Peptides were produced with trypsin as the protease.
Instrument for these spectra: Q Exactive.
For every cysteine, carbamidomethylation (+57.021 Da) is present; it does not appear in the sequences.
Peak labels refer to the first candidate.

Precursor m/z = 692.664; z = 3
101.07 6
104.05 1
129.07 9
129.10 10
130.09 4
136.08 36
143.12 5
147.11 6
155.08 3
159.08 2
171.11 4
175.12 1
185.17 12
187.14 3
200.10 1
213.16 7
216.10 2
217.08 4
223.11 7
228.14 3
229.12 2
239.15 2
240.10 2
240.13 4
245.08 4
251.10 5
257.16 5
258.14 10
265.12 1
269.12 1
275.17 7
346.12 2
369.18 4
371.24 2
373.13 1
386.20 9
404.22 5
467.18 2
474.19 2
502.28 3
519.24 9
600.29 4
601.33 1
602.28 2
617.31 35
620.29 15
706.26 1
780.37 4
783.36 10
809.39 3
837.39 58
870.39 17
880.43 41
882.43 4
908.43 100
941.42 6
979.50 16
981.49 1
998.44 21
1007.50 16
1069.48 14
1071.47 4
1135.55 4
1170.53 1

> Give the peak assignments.
147.11: y1 +K, 275.17: y2 +Q, 404.22: y3 +E, 519.24: y4 +D, 620.29: y5 +T, 783.36: y6 +Y, 870.39: y7 +S, 941.42: y8 +A, 998.44: y9 +G, 1069.48: y10 +A, 371.24: b3 +RTI, 502.28: b4 +M, 617.31: b5 +D, 780.37: b6 +Y, 837.39: b7 +G, 908.43: b8 +A, 1007.50: b9 +V, 1135.55: b11 +AG, 129.10: y1-H2O, 130.09: y1-NH3, 257.16: y2-H2O, 258.14: y2-NH3, 386.20: y3-H2O, 602.28: y5-H2O, 600.29: b5-NH3, 880.43: a8, 979.50: a9, 129.07: int GA, 143.12: int AV-CO, 159.08: int AS, 171.11: int AV, 200.10: int AGA, 216.10: int GAS, 217.08: int TD, 223.11: int SY-CO, 228.14: int GAV, 245.08: int DE, 251.10: int SY, 265.12: int YT, 346.12: int TDE, 467.18: int SYTD, 474.19: int TDEQ, 101.07: Imm-Q, 104.05: Imm-M, 136.08: Imm-Y

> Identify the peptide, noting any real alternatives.
RTIMDYGAVAGASYTDEQK
Assignment confidence: very high

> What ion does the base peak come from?
What appears at m/z 908.43 is b8, namely the first 8 residues (RTIMDYGA), charge 1+.